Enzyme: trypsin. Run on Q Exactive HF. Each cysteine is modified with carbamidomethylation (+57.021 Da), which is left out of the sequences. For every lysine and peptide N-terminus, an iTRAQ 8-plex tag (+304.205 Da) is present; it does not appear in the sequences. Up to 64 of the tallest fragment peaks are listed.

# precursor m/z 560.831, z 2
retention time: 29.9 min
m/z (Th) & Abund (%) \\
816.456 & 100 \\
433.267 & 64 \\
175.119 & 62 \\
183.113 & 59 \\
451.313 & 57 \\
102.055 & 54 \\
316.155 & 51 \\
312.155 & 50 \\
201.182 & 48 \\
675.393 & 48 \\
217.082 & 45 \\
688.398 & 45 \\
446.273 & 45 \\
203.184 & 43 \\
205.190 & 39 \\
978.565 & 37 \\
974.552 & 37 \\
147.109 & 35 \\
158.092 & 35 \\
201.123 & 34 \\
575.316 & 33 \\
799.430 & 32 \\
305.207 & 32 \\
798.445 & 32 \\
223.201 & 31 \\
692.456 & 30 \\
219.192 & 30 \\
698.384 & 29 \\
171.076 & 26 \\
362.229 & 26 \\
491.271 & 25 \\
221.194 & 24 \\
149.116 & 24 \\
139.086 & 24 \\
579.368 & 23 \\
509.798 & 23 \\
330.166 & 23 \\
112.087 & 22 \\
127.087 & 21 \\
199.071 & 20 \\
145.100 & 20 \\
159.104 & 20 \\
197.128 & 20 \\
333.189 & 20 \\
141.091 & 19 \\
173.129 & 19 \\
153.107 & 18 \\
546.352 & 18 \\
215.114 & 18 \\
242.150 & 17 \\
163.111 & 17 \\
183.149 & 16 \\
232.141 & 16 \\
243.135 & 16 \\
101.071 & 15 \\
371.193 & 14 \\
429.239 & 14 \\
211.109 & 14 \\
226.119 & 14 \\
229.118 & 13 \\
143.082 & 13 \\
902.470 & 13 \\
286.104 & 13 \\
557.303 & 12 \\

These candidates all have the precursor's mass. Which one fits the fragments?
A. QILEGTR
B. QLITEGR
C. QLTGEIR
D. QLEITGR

Pick D, QLEITGR. Matching the b and y ions to the spectrum gives 6 for A, 6 for B, 5 for C and 9 for D.

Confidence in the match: 0.90
Close rivals: QLESALR, 0.05
Fragment annotation under the best match: b1 433.267; y1 175.119; imm E 102.055; b3 675.393; y6 688.398; y4 446.273; y1-NH3 158.092; y5 575.316; imm R-NH3 112.087; y3 333.189; b2 546.352; y2-NH3 215.114; y2 232.141; imm Q 101.071; y4-NH3 429.239; y5-H2O 557.303